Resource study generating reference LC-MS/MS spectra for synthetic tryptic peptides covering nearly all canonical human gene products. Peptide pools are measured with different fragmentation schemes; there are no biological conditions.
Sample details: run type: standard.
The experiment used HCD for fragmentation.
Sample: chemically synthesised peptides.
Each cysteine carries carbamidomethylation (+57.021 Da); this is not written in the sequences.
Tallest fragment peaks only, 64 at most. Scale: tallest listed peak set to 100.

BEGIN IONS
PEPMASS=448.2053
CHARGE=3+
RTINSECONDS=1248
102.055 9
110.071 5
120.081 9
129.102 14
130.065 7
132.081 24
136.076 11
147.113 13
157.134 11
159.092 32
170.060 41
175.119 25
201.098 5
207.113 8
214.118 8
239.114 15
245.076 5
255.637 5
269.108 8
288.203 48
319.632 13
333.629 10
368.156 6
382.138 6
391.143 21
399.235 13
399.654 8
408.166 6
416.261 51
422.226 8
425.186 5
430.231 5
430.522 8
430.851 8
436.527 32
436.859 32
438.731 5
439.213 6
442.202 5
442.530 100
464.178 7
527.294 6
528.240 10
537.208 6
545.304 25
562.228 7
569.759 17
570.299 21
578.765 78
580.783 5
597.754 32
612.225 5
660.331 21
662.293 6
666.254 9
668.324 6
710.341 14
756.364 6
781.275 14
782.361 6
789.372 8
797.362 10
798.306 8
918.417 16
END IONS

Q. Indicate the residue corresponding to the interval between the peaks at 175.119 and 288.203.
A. The gap equals 113.084 and corresponds to leucine or isoleucine (L/I), which has a residue mass of 113.084.

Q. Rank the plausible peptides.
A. WTHEEDEQLR - confident

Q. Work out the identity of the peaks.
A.
* 175.12 = y1
* 288.20 = y2
* 416.26 = y3
* 545.30 = y4
* 660.33 = y5
* 789.37 = y6
* 918.42 = y7
* 528.24 = y8 2+
* 578.77 = y9 2+
* 798.31 = b6
* 399.65 = b6 2+
* 464.18 = b7 2+
* 399.24 = y3-NH3
* 527.29 = y4-H2O
* 569.76 = y9-H2O 2+
* 442.20 = parent-H2O 3+
* 442.53 = parent-NH3 3+
* 239.11 = internal TH
* 245.08 = internal ED
* 368.16 = internal THE
* 102.06 = imm. E
* 110.07 = imm. H
* 159.09 = imm. W